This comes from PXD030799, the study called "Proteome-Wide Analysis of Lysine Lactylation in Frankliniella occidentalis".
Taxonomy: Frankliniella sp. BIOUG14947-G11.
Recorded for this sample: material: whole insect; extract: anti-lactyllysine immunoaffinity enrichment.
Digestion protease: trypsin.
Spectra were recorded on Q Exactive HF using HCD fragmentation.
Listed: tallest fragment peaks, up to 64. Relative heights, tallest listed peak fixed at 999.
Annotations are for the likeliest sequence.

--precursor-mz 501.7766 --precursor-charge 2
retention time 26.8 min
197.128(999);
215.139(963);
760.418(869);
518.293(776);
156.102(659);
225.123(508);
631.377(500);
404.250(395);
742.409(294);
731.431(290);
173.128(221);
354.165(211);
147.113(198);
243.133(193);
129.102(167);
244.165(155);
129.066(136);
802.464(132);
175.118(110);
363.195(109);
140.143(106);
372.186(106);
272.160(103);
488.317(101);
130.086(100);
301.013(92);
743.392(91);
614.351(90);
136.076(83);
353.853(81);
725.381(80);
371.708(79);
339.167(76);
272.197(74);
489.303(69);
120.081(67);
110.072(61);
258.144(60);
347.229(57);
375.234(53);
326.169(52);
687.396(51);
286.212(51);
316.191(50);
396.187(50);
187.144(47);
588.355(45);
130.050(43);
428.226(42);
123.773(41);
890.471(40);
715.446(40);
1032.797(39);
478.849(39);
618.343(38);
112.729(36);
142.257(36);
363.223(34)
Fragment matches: 147.113 -> y1, 347.229 -> y2, 404.250 -> y3, 518.293 -> y4, 631.377 -> y5, 316.191 -> y5²⁺, 760.418 -> y6, 243.133 -> b2, 129.102 -> y1-H2O, 130.086 -> y1-NH3, 614.351 -> y5-NH3, 742.409 -> y6-H2O, 743.392 -> y6-NH3, 371.708 -> y6-H2O²⁺, 225.123 -> b2-H2O, 354.165 -> b3-H2O, 215.139 -> a2, 258.144 -> int(GK(+72.02)), 372.186 -> int(NGK(+72.02))
Match: EIELNGK(+72.02)K
P(correct): 90%
Not ruled out: none found
Mass error: -0.7 ppm
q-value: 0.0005
Order taken from the database: E1-I2